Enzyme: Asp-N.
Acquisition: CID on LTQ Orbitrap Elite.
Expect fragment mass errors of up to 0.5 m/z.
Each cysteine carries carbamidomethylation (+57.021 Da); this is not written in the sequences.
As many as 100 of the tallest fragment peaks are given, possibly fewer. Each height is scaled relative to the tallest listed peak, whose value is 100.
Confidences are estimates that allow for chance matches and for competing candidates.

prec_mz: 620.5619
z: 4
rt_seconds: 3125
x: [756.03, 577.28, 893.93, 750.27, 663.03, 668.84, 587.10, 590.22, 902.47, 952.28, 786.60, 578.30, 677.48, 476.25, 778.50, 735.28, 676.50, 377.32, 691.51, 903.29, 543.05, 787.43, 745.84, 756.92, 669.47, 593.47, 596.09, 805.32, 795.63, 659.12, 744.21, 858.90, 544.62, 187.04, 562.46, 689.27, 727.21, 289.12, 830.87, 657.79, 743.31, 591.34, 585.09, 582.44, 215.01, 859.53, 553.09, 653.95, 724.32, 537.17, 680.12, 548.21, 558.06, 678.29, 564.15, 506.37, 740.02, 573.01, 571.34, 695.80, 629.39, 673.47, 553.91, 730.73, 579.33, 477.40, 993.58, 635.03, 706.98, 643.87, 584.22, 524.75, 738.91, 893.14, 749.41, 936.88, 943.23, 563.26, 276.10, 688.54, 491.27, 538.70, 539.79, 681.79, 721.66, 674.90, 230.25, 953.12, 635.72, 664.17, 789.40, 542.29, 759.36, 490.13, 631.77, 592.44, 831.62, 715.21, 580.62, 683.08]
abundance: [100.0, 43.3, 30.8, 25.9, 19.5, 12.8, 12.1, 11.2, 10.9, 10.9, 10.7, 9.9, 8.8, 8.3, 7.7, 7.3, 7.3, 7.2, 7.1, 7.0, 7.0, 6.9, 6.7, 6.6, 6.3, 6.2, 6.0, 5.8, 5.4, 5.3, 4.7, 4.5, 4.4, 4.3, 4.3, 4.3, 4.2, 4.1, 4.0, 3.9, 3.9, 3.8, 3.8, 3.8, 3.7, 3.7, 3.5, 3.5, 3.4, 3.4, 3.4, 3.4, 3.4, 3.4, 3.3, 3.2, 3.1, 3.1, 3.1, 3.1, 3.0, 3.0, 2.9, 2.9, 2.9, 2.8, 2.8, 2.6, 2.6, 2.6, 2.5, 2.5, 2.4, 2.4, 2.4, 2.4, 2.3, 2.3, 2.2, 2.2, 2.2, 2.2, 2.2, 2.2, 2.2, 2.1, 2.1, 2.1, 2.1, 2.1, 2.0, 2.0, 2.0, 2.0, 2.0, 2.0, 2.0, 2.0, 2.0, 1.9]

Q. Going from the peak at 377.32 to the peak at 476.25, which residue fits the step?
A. Gap: 98.93 | Match: valine (V) | Residue mass: 99.07

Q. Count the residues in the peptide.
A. Peptide length = 23 residues.

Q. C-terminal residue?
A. Glutamate, written E.

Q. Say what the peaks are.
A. 276.10 is y2 +KE; 377.32 is y3 +T; 476.25 is y4 +V; 577.28 is y5 +T; 676.50 is y6 +V; 756.03 is y21(3+); 902.47 is b17(2+); 952.28 is b18(2+) +V; 668.84 is b19(3+) +T; 663.03 is b19-H2O(3+) or b19-NH3(3+); 477.40 is y4 13C; 578.30 is y5 13C

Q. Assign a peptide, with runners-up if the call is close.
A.
1. DVSIEKAQPHHLGSCGSVTVTKE [almost certain, 99%]